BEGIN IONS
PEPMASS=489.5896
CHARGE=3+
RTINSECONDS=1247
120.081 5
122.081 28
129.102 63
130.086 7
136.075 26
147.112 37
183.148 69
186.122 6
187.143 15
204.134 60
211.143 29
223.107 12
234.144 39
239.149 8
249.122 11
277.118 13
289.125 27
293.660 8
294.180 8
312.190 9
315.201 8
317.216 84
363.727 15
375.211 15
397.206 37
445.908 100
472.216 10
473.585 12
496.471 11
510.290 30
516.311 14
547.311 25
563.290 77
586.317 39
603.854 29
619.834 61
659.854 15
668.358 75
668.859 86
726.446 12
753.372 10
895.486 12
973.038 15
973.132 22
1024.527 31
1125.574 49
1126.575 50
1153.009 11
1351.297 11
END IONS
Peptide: MPLTEEQKLYSK
Match probability: 99%
PTMs: none
Mass error: -1.2 ppm
Cleavages seen: 9 of 11
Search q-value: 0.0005
From protein: SNF2 family chromodomain helicase-DNA-binding protein (SS50377_12970, V6M1F1)
Location: 1073-1084
Organism: Spironucleus salmonicida
Ions assigned:
* 129.102 = y1-H2O+
* 130.086 = y1-NH3+
* 136.075 = Imm-Y
* 147.112 = y1+
* 234.144 = y2+
* 294.180 = int(PLT-H2O)
* 312.190 = int(PLT)
* 375.211 = y6-NH3++
* 397.206 = y3+
* 445.908 = y11+++
* 510.290 = y4+
* 563.290 = y9++
* 619.834 = y10++
* 668.358 = y11++
* 668.859 = y11++ isotope
* 895.486 = y7+
* 1024.527 = y8+
* 1125.574 = y9+
* 1126.575 = y9+ isotope

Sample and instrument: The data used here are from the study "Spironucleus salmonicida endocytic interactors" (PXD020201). The sample material stems from Spironucleus salmonicida. Native anti-HA co-immunoprecipitation from wild-type and HA-CHC transgenic S. salmonicida trophozoites without cross-linking; SDS-PAGE, Instant blue staining, in-gel trypsin digestion; label-free LC-MS/MS on Orbitrap Fusion Lumos; Scaffold spectral-count filtering. The sample: extract: native anti-HA co-immunoprecipitation eluate. Proteins were digested with trypsin. Analysis was carried out on Orbitrap Fusion Lumos.